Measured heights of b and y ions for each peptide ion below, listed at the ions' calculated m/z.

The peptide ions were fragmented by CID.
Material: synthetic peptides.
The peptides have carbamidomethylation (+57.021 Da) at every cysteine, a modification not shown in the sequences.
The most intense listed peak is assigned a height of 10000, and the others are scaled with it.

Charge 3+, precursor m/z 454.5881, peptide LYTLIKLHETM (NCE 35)
BEGIN PEAKS
* 150.058 = 100 <y1>
* 251.106 = 200 <y2>
* 277.155 = 800 <b2>
* 436.239 = 200 <y7++>
* 492.781 = 400 <y8++>
* 543.305 = 10000 <y9++>
* 556.329 = 200 <b9++>
* 606.853 = 500 <b10++>
* 624.836 = 2100 <y10++>
* 871.471 = 100 <y7>
END PEAKS

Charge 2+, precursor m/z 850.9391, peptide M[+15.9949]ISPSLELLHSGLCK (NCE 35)
BEGIN PEAKS
* 261.127 = 870 <b2>
* 307.143 = 870 <y2>
* 348.159 = 2174 <b3>
* 420.228 = 435 <y3>
* 445.212 = 1305 <b4>
* 477.249 = 1305 <y4>
* 564.281 = 3479 <y5>
* 612.818 = 870 <b11++>
* 628.837 = 870 <y11++>
* 645.328 = 1740 <b6>
* 677.363 = 7827 <y12++>
* 697.871 = 870 <b13++>
* 701.340 = 5654 <y6>
* 720.879 = 10000 <y13++>
* 774.370 = 1305 <b7>
* 777.421 = 2174 <y14++>
* 814.424 = 7393 <y7>
* 887.454 = 435 <b8>
* 927.508 = 3914 <y8>
* 1000.538 = 1305 <b9>
* 1056.551 = 3044 <y9>
* 1137.597 = 1740 <b10>
* 1169.635 = 870 <y10>
* 1224.629 = 1305 <b11>
* 1256.667 = 870 <y11>
* 1353.719 = 9131 <y12>
* 1394.735 = 1740 <b13>
* 1440.752 = 3479 <y13>
* 1553.836 = 870 <y14>
* 1554.766 = 1305 <b14>
END PEAKS

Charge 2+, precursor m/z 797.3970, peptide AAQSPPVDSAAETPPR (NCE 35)
BEGIN PEAKS
* 271.140 = 100 <b3>
* 358.172 = 800 <b4>
* 369.224 = 2000 <y3>
* 455.225 = 200 <b5>
* 470.272 = 1100 <y4>
* 599.315 = 300 <y5>
* 618.815 = 10000 <y12++>
* 651.346 = 400 <b7>
* 662.331 = 900 <y13++>
* 670.352 = 400 <y6>
* 726.360 = 1000 <y14++>
* 741.389 = 200 <y7>
* 766.373 = 400 <b8>
* 828.421 = 700 <y8>
* 924.442 = 200 <b10>
* 943.448 = 700 <y9>
* 995.479 = 200 <b11>
* 1124.522 = 700 <b12>
* 1139.569 = 900 <y11>
* 1225.570 = 1899 <b13>
* 1236.622 = 4099 <y12>
* 1323.654 = 1200 <y13>
END PEAKS

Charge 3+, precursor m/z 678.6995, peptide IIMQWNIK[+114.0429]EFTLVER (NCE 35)
BEGIN PEAKS
* 227.175 = 1400 <b2>
* 304.162 = 800 <y2>
* 358.216 = 500 <b3>
* 382.719 = 200 <y6++>
* 403.230 = 2300 <y3>
* 447.240 = 300 <y7++>
* 486.274 = 600 <b4>
* 516.314 = 2200 <y4>
* 568.309 = 2700 <y8++>
* 571.313 = 900 <b8++>
* 617.362 = 3101 <y5>
* 624.851 = 1000 <y9++>
* 635.834 = 1300 <b9++>
* 672.354 = 200 <b5>
* 709.368 = 600 <b10++>
* 759.892 = 400 <b11++>
* 764.430 = 2400 <y6>
* 774.912 = 5400 <y11++>
* 786.397 = 1100 <b6>
* 816.434 = 700 <b12++>
* 838.941 = 2100 <y12++>
* 865.969 = 200 <b13++>
* 893.473 = 2900 <y7>
* 899.481 = 1801 <b7>
* 904.462 = 10000 <y13++>
* 930.490 = 400 <b14++>
* 961.004 = 500 <y14++>
* 1135.611 = 400 <y8>
* 1141.619 = 300 <b8>
* 1248.695 = 100 <y9>
END PEAKS

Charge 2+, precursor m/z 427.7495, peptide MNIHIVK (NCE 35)
BEGIN PEAKS
* 147.113 = 1500 <y1>
* 246.091 = 5698 <b2>
* 305.208 = 300 <y5++>
* 359.175 = 2500 <b3>
* 362.229 = 1500 <y6++>
* 496.324 = 5801 <y4>
* 609.408 = 10000 <y5>
* 708.386 = 4800 <b6>
* 723.451 = 5601 <y6>
END PEAKS

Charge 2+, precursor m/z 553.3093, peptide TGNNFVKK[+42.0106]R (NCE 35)
BEGIN PEAKS
* 159.076 = 100 <b2>
* 175.119 = 1600 <y1>
* 273.119 = 500 <b3>
* 345.224 = 7402 <y2>
* 360.232 = 300 <y5++>
* 387.162 = 1200 <b4>
* 417.253 = 2700 <y6++>
* 466.253 = 2500 <b8++>
* 473.319 = 9502 <y3>
* 474.275 = 9800 <y7++>
* 502.785 = 5000 <y8++>
* 534.231 = 2100 <b5>
* 572.388 = 10000 <y4>
* 633.299 = 900 <b6>
* 719.456 = 6299 <y5>
* 761.394 = 400 <b7>
* 833.499 = 2800 <y6>
* 931.500 = 1899 <b8>
* 947.542 = 400 <y7>
END PEAKS

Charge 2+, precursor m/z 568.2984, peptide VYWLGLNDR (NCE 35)
BEGIN PEAKS
* 175.119 = 400 <y1>
* 263.139 = 2300 <b2>
* 290.146 = 300 <y2>
* 404.189 = 3000 <y3>
* 437.233 = 3799 <y7++>
* 449.218 = 6499 <b3>
* 517.273 = 1899 <y4>
* 518.764 = 1200 <y8++>
* 562.302 = 1200 <b4>
* 574.294 = 7500 <y5>
* 619.324 = 1300 <b5>
* 687.378 = 4399 <y6>
* 732.408 = 1801 <b6>
* 846.451 = 200 <b7>
* 873.458 = 10000 <y7>
* 961.478 = 200 <b8>
* 1036.521 = 200 <y8>
END PEAKS

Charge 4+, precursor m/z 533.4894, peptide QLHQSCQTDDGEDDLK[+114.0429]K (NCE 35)
BEGIN PEAKS
* 195.129 = 200 <y2++>
* 242.150 = 300 <b2>
* 244.801 = 700 <y5+++>
* 251.671 = 700 <y3++>
* 254.137 = 300 <b4++>
* 297.653 = 2000 <b5++>
* 306.822 = 200 <y7+++>
* 309.184 = 1200 <y4++>
* 345.165 = 800 <y8+++>
* 366.698 = 3501 <y5++>
* 377.669 = 3000 <b6++>
* 379.209 = 1600 <b3>
* 383.507 = 900 <y9+++>
* 389.251 = 6499 <y2>
* 417.190 = 2500 <y10+++>
* 431.219 = 1700 <y6++>
* 441.698 = 4199 <b7++>
* 459.730 = 5400 <y7++>
* 459.876 = 2500 <y11+++>
* 492.222 = 3301 <b8++>
* 502.335 = 5801 <y3>
* 507.267 = 3201 <b4>
* 513.219 = 5200 <y12+++>
* 517.243 = 7700 <y8++>
* 542.230 = 700 <y13+++>
* 549.735 = 3000 <b9++>
* 574.757 = 7300 <y9++>
* 584.916 = 1899 <y14+++>
* 594.299 = 1600 <b5>
* 607.249 = 2400 <b10++>
* 617.362 = 5400 <y4>
* 625.281 = 10000 <y10++>
* 630.603 = 2600 <y15+++>
* 635.759 = 2900 <b11++>
* 662.282 = 3000 <b16+++>
* 668.297 = 2700 <y16+++>
* 689.310 = 2800 <y11++>
* 700.281 = 4700 <b12++>
* 732.389 = 5498 <y5>
* 754.330 = 1000 <b6>
* 757.794 = 1000 <b13++>
* 769.325 = 900 <y12++>
* 812.841 = 600 <y13++>
* 815.308 = 2900 <b14++>
* 861.431 = 700 <y6>
* 871.850 = 900 <b15++>
* 876.871 = 400 <y14++>
* 882.389 = 600 <b7>
* 918.453 = 300 <y7>
* 1001.942 = 300 <y16++>
* 1033.480 = 400 <y8>
* 1098.463 = 100 <b9>
* 1148.507 = 100 <y9>
END PEAKS

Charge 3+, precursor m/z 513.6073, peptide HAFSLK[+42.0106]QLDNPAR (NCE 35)
BEGIN PEAKS
* 175.119 = 200 <y1>
* 229.130 = 200 <y4++>
* 246.156 = 100 <y2>
* 343.209 = 3799 <y3>
* 356.172 = 200 <b3>
* 363.700 = 8398 <b6++>
* 407.214 = 1600 <y7++>
* 427.730 = 3799 <b7++>
* 443.204 = 200 <b4>
* 457.252 = 2100 <y4>
* 484.272 = 10000 <b8++>
* 492.267 = 1500 <y8++>
* 541.785 = 1801 <b9++>
* 548.809 = 100 <y9++>
* 556.288 = 1600 <b5>
* 572.279 = 7402 <y5>
* 598.807 = 1500 <b10++>
* 647.333 = 200 <b11++>
* 682.852 = 900 <b12++>
* 685.363 = 3999 <y6>
* 726.393 = 2100 <b6>
* 813.421 = 3999 <y7>
* 854.452 = 2200 <b7>
* 967.536 = 100 <b8>
END PEAKS

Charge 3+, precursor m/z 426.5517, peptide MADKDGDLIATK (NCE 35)
BEGIN PEAKS
* 203.085 = 300 <b2>
* 216.644 = 100 <y4++>
* 248.160 = 100 <y2>
* 319.198 = 1000 <y3>
* 367.145 = 200 <b7++>
* 432.282 = 500 <y4>
* 480.772 = 400 <y9++>
* 538.285 = 2000 <y10++>
* 545.366 = 200 <y5>
* 573.804 = 10000 <y11++>
* 717.414 = 100 <y7>
* 733.282 = 200 <b7>
* 832.441 = 100 <y8>
* 846.366 = 400 <b8>
END PEAKS